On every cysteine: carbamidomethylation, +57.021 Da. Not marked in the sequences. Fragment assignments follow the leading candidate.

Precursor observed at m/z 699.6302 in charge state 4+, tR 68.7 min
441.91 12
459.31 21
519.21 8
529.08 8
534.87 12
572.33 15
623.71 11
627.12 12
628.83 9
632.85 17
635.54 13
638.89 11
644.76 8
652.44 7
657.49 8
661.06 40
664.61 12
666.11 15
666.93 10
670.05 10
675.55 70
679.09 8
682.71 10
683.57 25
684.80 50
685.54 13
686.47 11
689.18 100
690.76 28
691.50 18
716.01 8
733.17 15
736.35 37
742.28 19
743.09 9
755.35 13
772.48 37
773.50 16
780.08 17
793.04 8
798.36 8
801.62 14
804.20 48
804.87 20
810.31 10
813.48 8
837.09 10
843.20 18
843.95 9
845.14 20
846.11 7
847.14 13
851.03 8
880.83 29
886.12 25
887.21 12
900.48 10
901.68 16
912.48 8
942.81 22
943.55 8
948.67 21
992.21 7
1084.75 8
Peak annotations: 459.31 (y4); 572.33 (y5); 685.54 (y6); 772.48 (y7); 900.48 (y8); 683.57 (y12++); 733.17 (y13++); 801.62 (y14++); 845.14 (y15++); 901.68 (y16++); 804.20 (y21+++); 716.01 (b12++); 948.67 (b16++); 675.55 (b17+++); 755.35 (y20+++ or y7-NH3); 773.50 (y7 isotope)
Proposed sequence: (carb)-ITKFENAFLSHVISQHQSLLGNIR - 0.60

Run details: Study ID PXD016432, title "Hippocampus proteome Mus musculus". The material is from Mus musculus. Proteolysis was carried out with trypsin. Setup: Orbitrap Fusion ETD, CID. Fragment m/z values are accurate only to about 0.5.